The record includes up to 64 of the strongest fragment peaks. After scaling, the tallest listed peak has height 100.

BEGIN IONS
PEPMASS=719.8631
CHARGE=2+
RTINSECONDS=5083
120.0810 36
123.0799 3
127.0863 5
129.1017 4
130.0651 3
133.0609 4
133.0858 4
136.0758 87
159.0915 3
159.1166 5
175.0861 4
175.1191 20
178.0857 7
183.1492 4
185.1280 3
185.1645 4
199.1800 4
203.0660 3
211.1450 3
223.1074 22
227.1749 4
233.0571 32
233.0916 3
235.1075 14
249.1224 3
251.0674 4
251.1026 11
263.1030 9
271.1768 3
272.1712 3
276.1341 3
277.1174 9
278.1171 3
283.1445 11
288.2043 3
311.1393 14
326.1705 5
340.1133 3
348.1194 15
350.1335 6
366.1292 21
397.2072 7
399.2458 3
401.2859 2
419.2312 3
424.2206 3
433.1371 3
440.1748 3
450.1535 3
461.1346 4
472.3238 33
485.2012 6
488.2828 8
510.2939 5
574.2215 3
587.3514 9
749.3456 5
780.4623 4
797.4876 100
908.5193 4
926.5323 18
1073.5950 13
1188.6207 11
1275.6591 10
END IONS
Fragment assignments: 175.1191: y1, 288.2043: y2, 401.2859: y3, 472.3238: y4, 587.3514: y5, 797.4876: y7, 399.2458: y7++, 926.5323: y8, 1073.5950: y9, 1188.6207: y10, 1275.6591: y11, 251.1026: b2, 366.1292: b3, 271.1768: y2-NH3, 780.4623: y7-NH3, 908.5193: y8-H2O, 233.0916: b2-H2O, 348.1194: b3-H2O, 223.1074: a2, 183.1492: int PL-CO, 185.1280: int AL, 199.1800: int LL-CO, 203.0660: int SD, 211.1450: int PL, 227.1749: int LL, 235.1075: int DF-CO, 249.1224: int FE-CO, 263.1030: int DF, 277.1174: int FE, 326.1705: int PLD, 350.1335: int SDF, 397.2072: int PLDA, 510.2939: int PLDAL, 120.0810: F immonium, 136.0758: Y immonium
What it could be:
1. YSDFEPLDALLR: 99%
Precursor error: -1.6 ppm; Intensity explained: 76%; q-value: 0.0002; Species: Salpingoeca rosetta; Observed mass: 1437.712 Da

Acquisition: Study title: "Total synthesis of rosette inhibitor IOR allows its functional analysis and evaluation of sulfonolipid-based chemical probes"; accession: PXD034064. Proteolysis was carried out with trypsin.